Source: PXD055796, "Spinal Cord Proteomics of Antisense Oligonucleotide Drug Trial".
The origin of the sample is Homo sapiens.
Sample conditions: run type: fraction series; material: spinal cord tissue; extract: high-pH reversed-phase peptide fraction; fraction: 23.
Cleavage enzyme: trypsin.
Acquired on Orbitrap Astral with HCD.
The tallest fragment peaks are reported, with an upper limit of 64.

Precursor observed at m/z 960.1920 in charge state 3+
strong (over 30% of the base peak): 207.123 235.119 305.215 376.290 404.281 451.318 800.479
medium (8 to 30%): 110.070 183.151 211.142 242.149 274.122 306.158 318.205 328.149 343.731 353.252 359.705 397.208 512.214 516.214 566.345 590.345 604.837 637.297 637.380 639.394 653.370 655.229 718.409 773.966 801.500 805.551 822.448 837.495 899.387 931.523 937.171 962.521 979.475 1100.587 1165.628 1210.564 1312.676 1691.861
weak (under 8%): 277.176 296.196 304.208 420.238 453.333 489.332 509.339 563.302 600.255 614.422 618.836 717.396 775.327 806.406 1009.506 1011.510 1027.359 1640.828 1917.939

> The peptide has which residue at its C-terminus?
K = lysine.

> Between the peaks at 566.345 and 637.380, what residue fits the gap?
The distance between the peaks is 71.035, which fits the residue mass of alanine (A), 71.037.

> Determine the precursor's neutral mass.
Result 2877.554 Da; calc: (m/z − 1.00728) × 3.

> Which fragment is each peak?
mz,ion
451.318,y1
566.345,y2
637.380,y3
837.495,y5
404.281,b1
614.422,b3
800.479,b5
931.523,b6
1165.628,b8
618.836,b9²⁺
376.290,a1
397.208,internal-PLAD
110.070,imm H
305.215,tag ion

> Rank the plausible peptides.
* [TMTpro]-VPLADMPHAPIGLYFDTVADK[TMTpro] | 99%

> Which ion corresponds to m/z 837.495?
At m/z 837.495: y5, corresponding to the last 5 residues (TVADK), charge 1+.

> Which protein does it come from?
Dual specificity protein phosphatase 14 (DUSP14, O95147), residues 76 to 96.

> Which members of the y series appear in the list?
y1, y2, y3 and y5.

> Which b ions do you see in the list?
b1, b3, b5, b6, b8 and b9.